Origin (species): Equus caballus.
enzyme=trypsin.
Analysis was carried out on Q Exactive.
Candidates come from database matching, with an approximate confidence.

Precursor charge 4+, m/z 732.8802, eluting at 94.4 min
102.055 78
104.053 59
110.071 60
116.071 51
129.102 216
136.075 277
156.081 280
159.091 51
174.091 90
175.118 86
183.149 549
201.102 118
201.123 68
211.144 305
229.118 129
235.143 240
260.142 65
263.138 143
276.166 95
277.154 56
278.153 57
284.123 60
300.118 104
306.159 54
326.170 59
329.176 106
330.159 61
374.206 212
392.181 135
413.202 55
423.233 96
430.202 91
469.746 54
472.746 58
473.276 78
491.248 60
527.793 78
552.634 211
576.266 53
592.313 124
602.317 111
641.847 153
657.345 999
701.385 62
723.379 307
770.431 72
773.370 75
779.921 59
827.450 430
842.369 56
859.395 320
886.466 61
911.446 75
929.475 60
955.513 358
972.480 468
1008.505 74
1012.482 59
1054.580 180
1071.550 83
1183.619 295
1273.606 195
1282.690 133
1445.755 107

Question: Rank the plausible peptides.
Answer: MKINNEEIVSDPIYVEVQGLPHFTR
Posterior probability: 0.99

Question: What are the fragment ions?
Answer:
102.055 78 immonium E
104.053 59 immonium M
110.071 60 immonium H
116.071 51 ?
129.102 216 ?
136.075 277 immonium Y
156.081 280 ?
159.091 51 ?
174.091 90 ?
175.118 86 y1
183.149 549 internal-PI-CO
201.102 118 ?
201.123 68 internal-VE-CO
211.144 305 internal-PI
229.118 129 internal-VE
235.143 240 internal-YV-CO
260.142 65 b2
263.138 143 internal-YV
276.166 95 y2
277.154 56 internal-IY
278.153 57 ?
284.123 60 ?
300.118 104 internal-SDP
306.159 54 ?
326.170 59 internal-DPI
329.176 106 y5²⁺
330.159 61 ?
374.206 212 internal-PIY
392.181 135 internal-YVE
413.202 55 internal-SDPI
423.233 96 y3
430.202 91 b7²⁺
469.746 54 y8-NH3²⁺
472.746 58 ?
473.276 78 internal-PIYV
491.248 60 internal-YVEV
527.793 78 y9²⁺
552.634 211 y14³⁺
576.266 53 ?
592.313 124 y10²⁺
602.317 111 internal-PIYVE
641.847 153 y11²⁺
657.345 999 y5
701.385 62 internal-PIYVEV
723.379 307 y12²⁺
770.431 72 y6
773.370 75 ?
779.921 59 y13²⁺
827.450 430 y7
842.369 56 b7-NH3
859.395 320 b7
886.466 61 ?
911.446 75 ?
929.475 60 y16²⁺
955.513 358 y8
972.480 468 b8
1008.505 74 ?
1012.482 59 ?
1054.580 180 y9
1071.550 83 b9
1183.619 295 y10
1273.606 195 b11
1282.690 133 y11
1445.755 107 y12